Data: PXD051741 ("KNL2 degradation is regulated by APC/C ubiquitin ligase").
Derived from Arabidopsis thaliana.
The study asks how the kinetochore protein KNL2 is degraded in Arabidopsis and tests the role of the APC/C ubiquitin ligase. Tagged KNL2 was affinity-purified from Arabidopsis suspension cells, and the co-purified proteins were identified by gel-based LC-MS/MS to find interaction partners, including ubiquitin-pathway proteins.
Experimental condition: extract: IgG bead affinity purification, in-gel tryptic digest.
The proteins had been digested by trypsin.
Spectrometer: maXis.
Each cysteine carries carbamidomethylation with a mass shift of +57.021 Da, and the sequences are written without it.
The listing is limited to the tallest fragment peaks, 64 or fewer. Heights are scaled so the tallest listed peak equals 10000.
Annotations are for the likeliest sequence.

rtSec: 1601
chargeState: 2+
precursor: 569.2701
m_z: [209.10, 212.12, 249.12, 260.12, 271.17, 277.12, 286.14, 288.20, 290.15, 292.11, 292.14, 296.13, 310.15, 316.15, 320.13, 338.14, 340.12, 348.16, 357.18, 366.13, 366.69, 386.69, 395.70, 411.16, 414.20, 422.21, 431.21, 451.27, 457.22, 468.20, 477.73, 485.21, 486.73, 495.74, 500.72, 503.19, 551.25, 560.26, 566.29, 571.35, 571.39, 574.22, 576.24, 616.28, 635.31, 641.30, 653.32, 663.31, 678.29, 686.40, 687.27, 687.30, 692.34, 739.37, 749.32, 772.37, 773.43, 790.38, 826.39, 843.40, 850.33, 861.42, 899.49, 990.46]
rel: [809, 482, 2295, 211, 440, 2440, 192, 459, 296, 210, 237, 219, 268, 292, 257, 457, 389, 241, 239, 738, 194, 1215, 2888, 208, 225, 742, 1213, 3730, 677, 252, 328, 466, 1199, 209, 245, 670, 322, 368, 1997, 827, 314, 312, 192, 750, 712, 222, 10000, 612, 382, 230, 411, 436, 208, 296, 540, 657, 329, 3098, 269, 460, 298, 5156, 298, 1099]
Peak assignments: 288.20 -> y2, 451.27 -> y3, 566.29 -> y4, 653.32 -> y5, 790.38 -> y6, 395.70 -> y6++, 861.42 -> y7, 431.21 -> y7++, 990.46 -> y8, 495.74 -> y8++, 277.12 -> b2, 348.16 -> b3, 485.21 -> b4, 687.27 -> b6, 850.33 -> b7, 271.17 -> y2-NH3, 635.31 -> y5-H2O, 772.37 -> y6-H2O, 386.69 -> y6-H2O++, 843.40 -> y7-H2O, 422.21 -> y7-H2O++, 486.73 -> y8-H2O++, 249.12 -> a2, 457.22 -> a4, 560.26 -> precursor-H2O++, 209.10 -> internal AH, 296.13 -> internal AHS, 320.13 -> internal EAH-H2O, 338.14 -> internal EAH, 340.12 -> internal HSD, 366.13 -> internal SDY, 411.16 -> internal AHSD, 503.19 -> internal HSDY
Plausible peptides: {"FEAHSDYIR": "99%"}
Mods: none
Calculated monoisotopic mass: 1136.5251 Da
Precursor error: +0.5 ppm
Matched intensity: 82%
Backbone bonds with an ion: 7 of 8
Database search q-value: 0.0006
Precursor neutral mass: 1136.526 Da
Termini: one end was not made by the enzyme
Order not shown by the fragments: I8-R9